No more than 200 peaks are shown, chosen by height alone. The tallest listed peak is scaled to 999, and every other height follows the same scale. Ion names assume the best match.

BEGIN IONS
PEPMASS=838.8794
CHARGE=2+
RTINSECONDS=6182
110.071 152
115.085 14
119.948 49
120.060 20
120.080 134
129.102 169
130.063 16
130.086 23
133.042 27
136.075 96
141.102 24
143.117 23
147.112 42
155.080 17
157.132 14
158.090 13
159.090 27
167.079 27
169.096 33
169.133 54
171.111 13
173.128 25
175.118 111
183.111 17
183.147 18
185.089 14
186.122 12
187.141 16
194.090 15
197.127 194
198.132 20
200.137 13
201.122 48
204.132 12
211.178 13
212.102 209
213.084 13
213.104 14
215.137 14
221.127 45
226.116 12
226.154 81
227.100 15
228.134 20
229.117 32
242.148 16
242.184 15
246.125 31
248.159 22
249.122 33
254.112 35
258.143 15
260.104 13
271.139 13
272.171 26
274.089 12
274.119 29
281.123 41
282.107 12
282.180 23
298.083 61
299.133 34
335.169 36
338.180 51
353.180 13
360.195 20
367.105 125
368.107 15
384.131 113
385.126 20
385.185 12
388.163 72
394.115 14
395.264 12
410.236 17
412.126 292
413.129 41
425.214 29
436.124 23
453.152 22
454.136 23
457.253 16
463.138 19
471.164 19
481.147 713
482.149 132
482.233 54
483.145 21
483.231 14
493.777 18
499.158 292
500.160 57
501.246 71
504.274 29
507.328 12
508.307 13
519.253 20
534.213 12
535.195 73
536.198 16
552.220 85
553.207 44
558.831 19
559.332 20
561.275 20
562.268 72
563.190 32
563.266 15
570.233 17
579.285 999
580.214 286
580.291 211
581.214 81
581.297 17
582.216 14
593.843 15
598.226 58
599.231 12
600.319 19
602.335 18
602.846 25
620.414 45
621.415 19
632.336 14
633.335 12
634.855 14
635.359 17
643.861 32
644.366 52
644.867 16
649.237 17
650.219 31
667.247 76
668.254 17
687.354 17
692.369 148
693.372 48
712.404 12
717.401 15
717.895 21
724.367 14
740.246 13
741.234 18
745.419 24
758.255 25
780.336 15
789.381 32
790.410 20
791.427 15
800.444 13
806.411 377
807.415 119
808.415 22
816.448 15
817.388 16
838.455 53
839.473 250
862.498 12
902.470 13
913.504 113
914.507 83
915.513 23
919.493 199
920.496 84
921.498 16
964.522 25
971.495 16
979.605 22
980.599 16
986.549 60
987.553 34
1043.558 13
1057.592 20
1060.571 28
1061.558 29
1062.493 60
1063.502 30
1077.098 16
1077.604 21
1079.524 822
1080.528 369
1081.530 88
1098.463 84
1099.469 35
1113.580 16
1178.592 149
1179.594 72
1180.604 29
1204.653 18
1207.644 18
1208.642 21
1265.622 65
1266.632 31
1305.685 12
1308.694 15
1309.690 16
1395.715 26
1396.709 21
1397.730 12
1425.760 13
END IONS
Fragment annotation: 175.118 (y1), 338.180 (y2), 425.214 (y3), 482.233 (y4), 579.285 (y5), 692.369 (y6), 806.411 (y7), 919.493 (y8), 1079.524 (y9), 1178.592 (y10), 1265.622 (y11), 298.083 (b3), 412.126 (b4), 499.158 (b5), 598.226 (b6), 758.255 (b7), 1098.463 (b10), 158.090 (y1-NH3), 561.275 (y5-H2O), 789.381 (y7-NH3), 902.470 (y8-NH3), 1062.493 (y9-NH3), 394.115 (b4-H2O), 481.147 (b5-H2O), 580.214 (b6-H2O), 740.246 (b7-H2O), 741.234 (b7-NH3), 384.131 (a4), 471.164 (a5), 570.233 (a6), 155.080 (internal GP), 200.137 (internal IN-CO), 212.102 (internal PN), 228.134 (internal IN), 246.125 (internal C[+57.0215]I-CO), 260.104 (internal VC[+57.0215]), 274.119 (internal C[+57.0215]I), 281.123 (internal PNS-H2O), 299.133 (internal PNS), 388.163 (internal C[+57.0215]IN), 501.246 (internal C[+57.0215]INL), 133.042 (imm. C(cam)), 136.075 (imm. Y), 213.104 (internal PN isotope), 413.129 (b4 isotope), 482.149 (b5-H2O isotope), 500.160 (b5 isotope), 580.291 (y5 isotope), 581.214 (b6-H2O isotope), 581.297 (y5 2nd isotope), 582.216 (b6-H2O 2nd isotope), 599.231 (b6 isotope), 693.372 (y6 isotope), 807.415 (y7 isotope), 808.415 (y7 2nd isotope), 920.496 (y8 isotope), 921.498 (y8 2nd isotope), 1063.502 (y9-NH3 isotope), 1080.528 (y9 isotope), 1081.530 (y9 2nd isotope), 1099.469 (b10 isotope), 1179.594 (y10 isotope), 1180.604 (y10 2nd isotope), 1266.632 (y11 isotope)
Candidate peptides:
  C[+39.9949]GPNSVC[+57.0215]INLPGSYR - 70%
  none of these - 30%

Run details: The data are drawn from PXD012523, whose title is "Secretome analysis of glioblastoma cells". Sample species: Homo sapiens. Conditions of this sample: strain: LN308 glioblastoma cell line; material: conditioned medium (secretome); medium: serum-free DMEM; extract: ethanol-precipitated proteins, tryptic digest. Protein digestion was performed with trypsin. Fragment spectra were generated by HCD and measured on Q Exactive.